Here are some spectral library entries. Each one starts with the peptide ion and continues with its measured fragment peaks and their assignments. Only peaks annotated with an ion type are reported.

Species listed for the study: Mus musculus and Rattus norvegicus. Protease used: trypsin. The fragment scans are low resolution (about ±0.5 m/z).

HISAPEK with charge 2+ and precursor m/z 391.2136
129.12, 12 [y1-H2O]
147.07, 10 [y1]
223.16, 54 [a2]
251.15, 45 [b2]
258.16, 5 [y2-H2O]
276.19, 7 [y2]
320.23, 4 [b3-H2O]
338.23, 3 [b3]
409.29, 17 [b4]
426.29, 7 [y4-H2O]
444.34, 4 [y4]
513.25, 6 [y5-H2O]
531.36, 100 [y5]
617.35, 4 [b6-H2O]
635.40, 22 [b6]
644.41, 29 [y6]
Assignment confidence: near certain